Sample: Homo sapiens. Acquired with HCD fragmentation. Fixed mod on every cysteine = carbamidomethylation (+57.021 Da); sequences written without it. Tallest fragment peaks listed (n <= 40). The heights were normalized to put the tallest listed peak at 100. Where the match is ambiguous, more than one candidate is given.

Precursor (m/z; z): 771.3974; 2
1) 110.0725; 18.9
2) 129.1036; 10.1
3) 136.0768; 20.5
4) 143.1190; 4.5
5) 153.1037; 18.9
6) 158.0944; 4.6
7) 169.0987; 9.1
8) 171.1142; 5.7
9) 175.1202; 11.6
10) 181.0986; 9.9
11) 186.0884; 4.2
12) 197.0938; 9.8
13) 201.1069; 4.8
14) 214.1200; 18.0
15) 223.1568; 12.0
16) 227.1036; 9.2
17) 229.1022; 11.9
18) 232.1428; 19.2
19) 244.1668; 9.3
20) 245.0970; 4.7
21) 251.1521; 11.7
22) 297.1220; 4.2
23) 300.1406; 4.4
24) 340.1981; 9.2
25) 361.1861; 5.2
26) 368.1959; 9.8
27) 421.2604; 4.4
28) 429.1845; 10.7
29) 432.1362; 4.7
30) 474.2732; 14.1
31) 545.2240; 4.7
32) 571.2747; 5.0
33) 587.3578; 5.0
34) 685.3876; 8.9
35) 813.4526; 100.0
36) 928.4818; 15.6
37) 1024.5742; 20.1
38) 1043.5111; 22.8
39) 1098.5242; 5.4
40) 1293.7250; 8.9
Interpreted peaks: {"175.1202": "y1 +R", "232.1428": "y2 +G", "361.1861": "y3 +E", "474.2732": "y4 +L", "587.3578": "y5 +I", "813.4526": "y7 +PE", "928.4818": "y8 +D", "1043.5111": "y9 +D", "171.1142": "b2 +IG", "158.0944": "y1-NH3", "153.1037": "b2-H2O", "368.1959": "b5-H2O", "143.1190": "a2", "227.1036": "internal PE"}
Proposed sequence: IGGTGLDDPEILEGR (confidence 99%)
Modified residues: none; Molecular formula: C65H108N18O25; Monoisotopic mass: 1540.7733 Da; Precursor error: +4.5 ppm; Explained intensity: 50%; Protein's organism: Homo sapiens; Neutral mass: 1540.780 Da